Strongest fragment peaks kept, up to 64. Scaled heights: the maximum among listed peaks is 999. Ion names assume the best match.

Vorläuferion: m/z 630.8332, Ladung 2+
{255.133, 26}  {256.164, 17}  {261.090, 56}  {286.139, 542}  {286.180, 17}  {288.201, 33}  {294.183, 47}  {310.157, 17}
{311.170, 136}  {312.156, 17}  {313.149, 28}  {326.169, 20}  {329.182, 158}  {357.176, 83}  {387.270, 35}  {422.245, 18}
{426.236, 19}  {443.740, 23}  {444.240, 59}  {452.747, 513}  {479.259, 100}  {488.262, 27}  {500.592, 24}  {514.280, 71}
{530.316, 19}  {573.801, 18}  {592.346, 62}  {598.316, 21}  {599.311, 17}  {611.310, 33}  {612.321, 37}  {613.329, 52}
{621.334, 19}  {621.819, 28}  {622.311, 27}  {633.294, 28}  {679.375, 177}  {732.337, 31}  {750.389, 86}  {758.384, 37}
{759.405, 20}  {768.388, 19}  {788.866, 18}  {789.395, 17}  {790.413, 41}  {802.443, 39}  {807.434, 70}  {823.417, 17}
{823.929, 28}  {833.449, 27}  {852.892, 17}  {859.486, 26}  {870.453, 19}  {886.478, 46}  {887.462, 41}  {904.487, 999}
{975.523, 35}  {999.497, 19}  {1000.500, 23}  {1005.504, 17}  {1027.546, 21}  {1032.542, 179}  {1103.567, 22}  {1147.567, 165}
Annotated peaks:
286.139: b(3)
294.183: y(2)
313.149: int PQS
329.182: a(4)
357.176: b(4)
426.236: int PQSL
443.740: y(8)-H2O^2
452.747: y(8)^2
479.259: y(4)
488.262: y(9)^2
592.346: y(5)
611.310: int PQSLGQ
679.375: y(6)
790.413: y(7)-NH3
807.434: y(7)
886.478: y(8)-H2O
887.462: y(8)-NH3
904.487: y(8)
975.523: y(9)
1032.542: y(10)
1147.567: y(11)
Peptide: IDGAPQSLGQFK 99%
Calculated monoisotopic mass: 1259.6510 Da | Share of listed intensity explained: 72% | Bond coverage: 9 of 11 | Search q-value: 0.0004 | Neutral mass: 1259.652 Da | Termini: one end was not made by the enzyme | Order not shown by the fragments: G9-Q10, F11-K12

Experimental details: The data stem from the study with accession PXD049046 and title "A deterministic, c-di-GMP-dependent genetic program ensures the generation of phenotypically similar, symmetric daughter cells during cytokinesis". organism=Myxococcus xanthus. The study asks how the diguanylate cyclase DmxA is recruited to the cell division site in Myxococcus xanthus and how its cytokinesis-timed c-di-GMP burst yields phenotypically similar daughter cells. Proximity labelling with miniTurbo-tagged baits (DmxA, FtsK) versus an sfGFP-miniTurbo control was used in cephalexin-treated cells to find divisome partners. Cells with biotin 100 µM and cephalexin 35 µg/ml for 4 h; RIPA lysis, streptavidin bead enrichment, on-bead trypsin digest, C18 desalting; nanoLC C18 40 min gradient, Orbitrap Exploris 480, data-dependent acquisition. Sample conditions: material: cells; treatment: biotin 100 µM and cephalexin 35 µg/ml; time: 4 h; medium: 1% CTT liquid medium; extract: streptavidin enrichment of biotinylated proteins, on-bead tryptic digest. Digestion of the proteins employed trypsin. Mass spectrometer: Orbitrap Exploris 480. Fragmentation method: HCD.